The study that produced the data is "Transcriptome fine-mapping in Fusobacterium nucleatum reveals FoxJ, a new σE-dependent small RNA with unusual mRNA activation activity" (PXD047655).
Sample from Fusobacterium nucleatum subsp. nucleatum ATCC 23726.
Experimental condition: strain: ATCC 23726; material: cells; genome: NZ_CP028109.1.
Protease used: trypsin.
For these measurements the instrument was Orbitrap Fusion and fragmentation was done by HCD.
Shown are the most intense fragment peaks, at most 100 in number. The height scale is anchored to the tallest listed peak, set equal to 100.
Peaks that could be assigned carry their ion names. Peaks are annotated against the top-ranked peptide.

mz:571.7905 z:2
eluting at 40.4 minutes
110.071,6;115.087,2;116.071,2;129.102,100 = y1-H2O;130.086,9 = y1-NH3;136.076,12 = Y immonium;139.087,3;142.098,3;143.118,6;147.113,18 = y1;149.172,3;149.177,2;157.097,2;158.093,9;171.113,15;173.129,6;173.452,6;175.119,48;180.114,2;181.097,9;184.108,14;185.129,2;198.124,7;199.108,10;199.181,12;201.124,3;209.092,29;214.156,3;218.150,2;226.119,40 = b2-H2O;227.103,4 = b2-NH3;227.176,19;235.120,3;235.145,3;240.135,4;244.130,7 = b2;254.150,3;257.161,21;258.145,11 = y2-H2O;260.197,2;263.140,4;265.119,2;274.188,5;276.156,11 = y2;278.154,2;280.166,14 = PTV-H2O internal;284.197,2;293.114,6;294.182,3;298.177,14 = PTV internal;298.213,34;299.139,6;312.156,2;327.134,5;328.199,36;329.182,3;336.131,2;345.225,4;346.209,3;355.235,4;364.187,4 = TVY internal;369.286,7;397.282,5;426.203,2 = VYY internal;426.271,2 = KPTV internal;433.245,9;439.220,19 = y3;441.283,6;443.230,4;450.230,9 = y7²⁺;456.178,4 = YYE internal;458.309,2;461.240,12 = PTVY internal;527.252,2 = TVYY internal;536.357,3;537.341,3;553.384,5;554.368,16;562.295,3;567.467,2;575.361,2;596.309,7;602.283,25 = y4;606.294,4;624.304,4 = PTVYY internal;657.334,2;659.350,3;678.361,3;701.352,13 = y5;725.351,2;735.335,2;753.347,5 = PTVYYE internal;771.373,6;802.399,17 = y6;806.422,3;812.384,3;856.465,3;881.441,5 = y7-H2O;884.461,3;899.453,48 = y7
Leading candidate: DKPTVYYEK
ID confidence: confident, 99%
Molecular formula: C53H79N11O17; Calculated monoisotopic mass: 1141.5655 Da; Protein: FMN-binding domain protein (HMPREF0397_1354, D5RDR9); Protein's organism: Fusobacterium nucleatum; Neutral mass: 1141.566 Da; Residues whose order the peaks leave open: D1-K2